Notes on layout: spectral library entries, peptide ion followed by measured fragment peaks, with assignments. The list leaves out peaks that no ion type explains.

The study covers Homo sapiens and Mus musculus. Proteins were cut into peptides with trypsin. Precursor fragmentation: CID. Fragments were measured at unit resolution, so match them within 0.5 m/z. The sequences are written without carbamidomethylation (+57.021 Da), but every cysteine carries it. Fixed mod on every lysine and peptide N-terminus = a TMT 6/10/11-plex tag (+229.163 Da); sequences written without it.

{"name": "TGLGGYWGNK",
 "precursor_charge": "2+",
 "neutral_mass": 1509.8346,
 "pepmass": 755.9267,
 "x": [1011.40, 1010.43, 964.41, 778.29, 747.32, 733.59, 547.12, 501.27, 473.16, 376.32],
 "intensity": [360, 484, 203, 213, 814, 999, 381, 347, 199, 350],
 "label": ["y7 M+1", "y7", "b7", "b6", "precursor-H2O(2+)", "y4", "y3", "b3", "a3 or y2-NH3", "y1"]}
Confidence in the match: firm, 98%

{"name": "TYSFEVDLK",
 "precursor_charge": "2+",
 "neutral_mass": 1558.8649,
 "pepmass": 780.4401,
 "x": [1184.41, 1072.49, 1071.39, 1066.47, 979.44, 956.32, 858.08, 857.27, 832.28, 771.47, 728.23, 703.29, 604.11, 494.24, 490.24, 489.18, 376.18, 331.25],
 "intensity": [114, 379, 901, 150, 120, 149, 91, 237, 135, 781, 157, 194, 85, 128, 189, 999, 206, 128],
 "label": ["b8", "b7 M+1", "b7", "y7", "y6", "b6", "b5 M+1", "b5", "y5", "precursor-H2O(2+)", "b4", "y4", "y3", "b2", "y2 M+1", "y2", "y1", "b1"]}
Confidence in the match: firm, 99%

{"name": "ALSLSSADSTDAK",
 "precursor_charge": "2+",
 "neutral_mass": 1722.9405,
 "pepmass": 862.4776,
 "x": [1348.48, 1311.37, 1310.44, 1278.24, 1277.27, 1223.35, 1110.32, 1023.37, 975.38, 974.36, 853.73, 770.24, 750.25, 701.21, 614.37, 501.25, 448.31, 447.17, 376.33],
 "intensity": [150, 98, 210, 416, 999, 96, 354, 252, 224, 589, 424, 193, 710, 230, 188, 265, 106, 683, 159],
 "label": ["b12", "y11 M+1", "y11", "b11 M+1", "b11", "y10", "y9", "y8", "b8 M+1", "b8", "precursor-H2O(2+)", "b6-H2O", "y5", "b5", "b4", "b3", "y2 M+1", "y2", "y1"]}
Confidence in the match: firm, 99%